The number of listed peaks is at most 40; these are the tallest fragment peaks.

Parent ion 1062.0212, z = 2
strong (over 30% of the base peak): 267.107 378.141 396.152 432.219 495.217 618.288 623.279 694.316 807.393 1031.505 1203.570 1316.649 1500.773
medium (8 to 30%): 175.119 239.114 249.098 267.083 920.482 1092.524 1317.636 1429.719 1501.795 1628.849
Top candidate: HEEVQALLGDAQTIADQER - 99%
Calculated monoisotopic mass: 2122.0291 Da; Error: -0.6 ppm; Intensity explained: 95%; Backbone bonds with an ion: 11 of 18; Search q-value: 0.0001; Protein: Peptide chain release factor 1 (prfA, P0A7I2); Protein's organism: Escherichia coli
Identified fragments: 175.119: y_1+ | 432.219: y_3+ | 618.288: y_5+ | 1031.505: y_9+ | 1203.570: y_11+ | 1316.649: y_12+ | 1429.719: y_13+ | 1500.773: y_14+ | 1628.849: y_15+ | 267.107: b_2+ | 396.152: b_3+ | 495.217: b_4+ | 623.279: b_5+ | 694.316: b_6+ | 807.393: b_7+ | 920.482: b_8+ | 1092.524: b_10+ | 249.098: b_2-H2O+ | 378.141: b_3-H2O+ | 239.114: a_2+

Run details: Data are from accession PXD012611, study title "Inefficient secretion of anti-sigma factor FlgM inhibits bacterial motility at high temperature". The analysed material came from Escherichia coli. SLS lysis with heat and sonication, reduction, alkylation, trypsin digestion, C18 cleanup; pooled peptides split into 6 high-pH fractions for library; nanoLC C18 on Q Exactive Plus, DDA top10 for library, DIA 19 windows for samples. Experimental condition: run type: fraction series; material: cells; pool: peptides of all growth temperatures (37°C and 42°C); extract: high pH reversed-phase peptide fraction. The proteins underwent trypsin digestion.